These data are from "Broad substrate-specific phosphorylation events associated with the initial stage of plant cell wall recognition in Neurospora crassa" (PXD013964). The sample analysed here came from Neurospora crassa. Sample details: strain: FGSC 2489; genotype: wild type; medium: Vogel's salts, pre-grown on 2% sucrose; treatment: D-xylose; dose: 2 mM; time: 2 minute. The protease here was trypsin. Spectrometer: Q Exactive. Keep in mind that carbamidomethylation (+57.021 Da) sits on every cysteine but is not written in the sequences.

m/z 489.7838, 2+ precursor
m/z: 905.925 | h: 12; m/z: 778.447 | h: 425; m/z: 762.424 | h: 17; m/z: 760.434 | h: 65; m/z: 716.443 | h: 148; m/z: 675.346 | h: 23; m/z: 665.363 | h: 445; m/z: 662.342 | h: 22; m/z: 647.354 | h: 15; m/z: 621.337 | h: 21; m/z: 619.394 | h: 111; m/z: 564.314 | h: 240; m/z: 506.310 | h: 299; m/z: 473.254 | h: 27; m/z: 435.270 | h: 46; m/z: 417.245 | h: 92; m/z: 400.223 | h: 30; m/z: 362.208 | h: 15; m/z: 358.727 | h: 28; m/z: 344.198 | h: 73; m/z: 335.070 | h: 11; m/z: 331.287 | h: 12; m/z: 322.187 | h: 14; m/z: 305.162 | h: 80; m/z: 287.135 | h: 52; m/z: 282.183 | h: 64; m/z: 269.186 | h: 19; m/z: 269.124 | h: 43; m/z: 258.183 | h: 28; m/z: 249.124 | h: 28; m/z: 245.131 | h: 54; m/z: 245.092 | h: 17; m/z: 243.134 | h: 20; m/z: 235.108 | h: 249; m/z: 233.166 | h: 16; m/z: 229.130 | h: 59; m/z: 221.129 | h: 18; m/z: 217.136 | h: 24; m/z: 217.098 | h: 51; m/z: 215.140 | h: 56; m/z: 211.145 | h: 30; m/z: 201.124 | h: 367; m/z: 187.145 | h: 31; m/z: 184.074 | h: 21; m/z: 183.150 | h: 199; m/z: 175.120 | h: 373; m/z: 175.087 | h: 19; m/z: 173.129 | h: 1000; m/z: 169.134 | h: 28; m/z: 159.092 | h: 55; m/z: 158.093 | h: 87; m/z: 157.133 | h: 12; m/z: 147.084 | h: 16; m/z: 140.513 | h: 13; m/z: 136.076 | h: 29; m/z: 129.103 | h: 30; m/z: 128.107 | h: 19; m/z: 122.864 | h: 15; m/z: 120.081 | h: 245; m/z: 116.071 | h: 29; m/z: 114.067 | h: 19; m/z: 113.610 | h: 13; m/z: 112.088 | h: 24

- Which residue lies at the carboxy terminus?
  Arginine, written R.

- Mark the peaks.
  175.120 is y1 +R | 417.245 is y3 +LE | 564.314 is y4 +F | 665.363 is y5 +T | 778.447 is y6 +L | 201.124 is b2 +SL | 158.093 is y1-NH3 | 287.135 is y2-NH3 | 400.223 is y3-NH3 | 647.354 is y5-H2O | 760.434 is y6-H2O | 173.129 is a2 | 187.145 is int LT-CO | 215.140 is int LT | 221.129 is int TF-CO | 243.134 is int LE | 249.124 is int TF | 344.198 is int LTF-H2O | 362.208 is int LTF | 112.088 is immonium R-NH3 | 120.081 is immonium F

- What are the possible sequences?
  SLLTFLER, probability 99%

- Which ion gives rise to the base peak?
  Assignment for m/z 173.129: a2, i.e. the first 2 residues (SL), charge 1+, minus CO.

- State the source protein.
  mRNA export factor MEX67 (NCU09317, Q7SDF4), residues 127 to 134.

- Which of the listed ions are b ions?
  b2.

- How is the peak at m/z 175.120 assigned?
  The peak at m/z 175.120 is assigned to y1, which represents the last residue (R), charge 1+.